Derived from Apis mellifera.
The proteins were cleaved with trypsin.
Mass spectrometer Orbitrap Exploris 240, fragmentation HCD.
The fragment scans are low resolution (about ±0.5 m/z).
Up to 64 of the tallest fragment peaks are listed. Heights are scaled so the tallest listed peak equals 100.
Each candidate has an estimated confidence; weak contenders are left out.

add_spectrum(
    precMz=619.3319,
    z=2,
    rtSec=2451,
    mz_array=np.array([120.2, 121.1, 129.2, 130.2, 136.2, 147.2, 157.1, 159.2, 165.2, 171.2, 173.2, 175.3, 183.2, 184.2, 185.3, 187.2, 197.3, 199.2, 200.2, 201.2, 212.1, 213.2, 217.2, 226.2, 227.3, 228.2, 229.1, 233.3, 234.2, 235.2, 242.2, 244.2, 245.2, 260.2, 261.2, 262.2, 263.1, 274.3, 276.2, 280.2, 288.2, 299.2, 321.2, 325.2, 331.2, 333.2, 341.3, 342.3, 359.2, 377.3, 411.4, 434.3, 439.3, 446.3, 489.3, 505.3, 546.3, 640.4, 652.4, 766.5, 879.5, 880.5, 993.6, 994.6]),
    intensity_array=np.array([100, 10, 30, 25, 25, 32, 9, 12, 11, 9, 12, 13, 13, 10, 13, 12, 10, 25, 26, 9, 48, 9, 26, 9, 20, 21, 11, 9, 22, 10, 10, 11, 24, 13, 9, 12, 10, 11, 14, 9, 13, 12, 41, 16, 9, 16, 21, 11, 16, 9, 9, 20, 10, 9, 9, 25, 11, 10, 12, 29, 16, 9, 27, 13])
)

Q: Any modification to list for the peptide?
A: No.

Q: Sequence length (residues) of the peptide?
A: The peptide has 11 residues.

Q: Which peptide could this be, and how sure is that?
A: FPNLNFAISSK
Confidence: confident
Other possibilities: n/a

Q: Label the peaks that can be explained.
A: y3 at 321.2 | y1 at 147.2 | y7 at 766.5 | y9 at 993.6 | a2 or y2-NH3 at 217.2 | y5 at 505.3 | b2 at 245.2 | y2 at 234.2 | b3-H2O at 341.3 | y4 at 434.3 | b2-H2O at 227.3 | y8 at 879.5 | b3 at 359.2 | y9 13C at 994.6 | y6 at 652.4 | y8 13C at 880.5 | a3 at 331.2

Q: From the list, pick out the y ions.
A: y1, y2, y3, y4, y5, y6, y7, y8 and y9.

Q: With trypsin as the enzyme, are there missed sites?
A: Missed sites: 0.